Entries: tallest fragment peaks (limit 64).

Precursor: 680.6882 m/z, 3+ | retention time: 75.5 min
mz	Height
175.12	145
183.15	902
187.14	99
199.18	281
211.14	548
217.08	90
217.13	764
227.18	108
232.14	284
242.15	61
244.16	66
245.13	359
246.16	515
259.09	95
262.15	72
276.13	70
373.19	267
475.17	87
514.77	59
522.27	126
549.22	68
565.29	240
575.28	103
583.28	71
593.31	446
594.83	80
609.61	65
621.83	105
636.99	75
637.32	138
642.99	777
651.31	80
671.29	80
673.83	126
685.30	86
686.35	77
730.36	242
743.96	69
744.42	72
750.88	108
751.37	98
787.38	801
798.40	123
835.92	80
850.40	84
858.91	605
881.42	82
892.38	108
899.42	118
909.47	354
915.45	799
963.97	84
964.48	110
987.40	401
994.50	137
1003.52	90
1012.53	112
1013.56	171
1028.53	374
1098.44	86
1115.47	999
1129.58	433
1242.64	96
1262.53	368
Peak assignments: 175.12 -> y1, 246.16 -> y2, 522.27 -> y4, 593.31 -> y5, 730.36 -> y6, 787.38 -> y7, 915.45 -> y8, 1028.53 -> y9, 514.77 -> y9++, 1129.58 -> y10, 565.29 -> y10++, 1242.64 -> y11, 621.83 -> y11++, 686.35 -> y12++, 750.88 -> y13++, 858.91 -> y15++, 963.97 -> y17++, 642.99 -> y17+++, 211.14 -> b2, 798.40 -> b7, 1012.53 -> b9, 850.40 -> y15-NH3++, 994.50 -> b9-H2O, 751.37 -> b14-NH3++, 183.15 -> a2, 217.08 -> int SQ[Deamidated], 242.15 -> int LQ, 259.09 -> int Q[Deamidated]E, 475.17 -> int SQ[Deamidated]EE, 685.30 -> int PLSQ[Deamidated]EE
Call: IPLSQ[Deamidated]EEITLQGHAFEAR
Match confidence: 0.99
PTMs: deamidation on Q5
Molecular formula: C90H142N24O30
Error: +5.1 ppm
Share of listed intensity explained: 57%
Backbone bonds with an ion: 15 of 17
Protein's organism: Homo sapiens

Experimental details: Material from Homo sapiens was analysed. Proteins were subjected to digestion with trypsin. Method used for fragmentation: HCD.